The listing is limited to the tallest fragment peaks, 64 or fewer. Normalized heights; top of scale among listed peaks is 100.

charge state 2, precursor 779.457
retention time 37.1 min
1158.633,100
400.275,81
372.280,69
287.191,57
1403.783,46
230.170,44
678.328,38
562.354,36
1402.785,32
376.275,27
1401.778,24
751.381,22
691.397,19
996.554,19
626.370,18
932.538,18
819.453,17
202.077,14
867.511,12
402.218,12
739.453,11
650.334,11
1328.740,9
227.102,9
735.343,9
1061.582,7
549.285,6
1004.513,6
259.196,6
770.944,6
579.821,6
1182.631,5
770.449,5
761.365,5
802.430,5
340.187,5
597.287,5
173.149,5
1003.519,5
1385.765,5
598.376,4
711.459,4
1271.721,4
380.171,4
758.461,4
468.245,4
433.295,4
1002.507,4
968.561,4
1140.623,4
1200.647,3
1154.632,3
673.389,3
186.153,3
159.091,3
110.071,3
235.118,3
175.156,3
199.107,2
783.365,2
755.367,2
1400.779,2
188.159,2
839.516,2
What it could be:
1) (tmt)-GIPELQEWK(tmt) (0.99)
Chemical formula: C67[13C]8H118N14[15N]2O19 | Theoretical neutral mass: 1556.8968 Da | Termini: one end was not made by the enzyme
Annotation:
1158.633,100 <y7>
400.275,81 <b2>
372.280,69 <a2>
287.191,57 <b1>
1403.783,46 <none>
230.170,44 <whole tag>
678.328,38 <none>
562.354,36 <y2>
1402.785,32 <none>
376.275,27 <y1>
1401.778,24 <none>
751.381,22 <none>
691.397,19 <y3>
996.554,19 <b7>
626.370,18 <b4>
932.538,18 <y5>
819.453,17 <y4>
202.077,14 <none>
867.511,12 <b6>
402.218,12 <none>
739.453,11 <b5>
650.334,11 <none>
1328.740,9 <none>
227.102,9 <PE internal>
735.343,9 <none>
1061.582,7 <y6>
549.285,6 <none>
1004.513,6 <none>
259.196,6 <a1>
770.944,6 <precursor-17^2>
579.821,6 <y7^2>
1182.631,5 <b8>
770.449,5 <precursor-18^2>
761.365,5 <none>
802.430,5 <y4-17>
340.187,5 <IPE internal>
597.287,5 <PELQE internal>
173.149,5 <none>
1003.519,5 <none>
1385.765,5 <none>
598.376,4 <a4>
711.459,4 <a5>
1271.721,4 <y8>
380.171,4 <none>
758.461,4 <none>
468.245,4 <PELQ internal>
433.295,4 <none>
1002.507,4 <none>
968.561,4 <a7>
1140.623,4 <y7-18>
1200.647,3 <none>
1154.632,3 <a8>
673.389,3 <y3-18>
186.153,3 <none>
159.091,3 <imm W>
110.071,3 <none>
235.118,3 <none>
175.156,3 <none>
199.107,2 <PE-28 internal>
783.365,2 <PELQEW internal>
755.367,2 <none>
1400.779,2 <none>
188.159,2 <none>
839.516,2 <a6>

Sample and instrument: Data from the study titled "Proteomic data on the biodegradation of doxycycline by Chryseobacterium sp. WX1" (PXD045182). Species sampled: Chryseobacterium sp. P567. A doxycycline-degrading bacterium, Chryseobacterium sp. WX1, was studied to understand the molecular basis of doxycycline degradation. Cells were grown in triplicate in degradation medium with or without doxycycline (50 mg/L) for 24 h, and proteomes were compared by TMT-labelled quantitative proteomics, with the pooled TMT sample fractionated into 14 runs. Conditions of this sample: strain: WX1; material: cells; time: 24 h; medium: doxycycline degradation medium. Digested with trypsin. Precursors were fragmented using HCD; instrument: Orbitrap Exploris 480.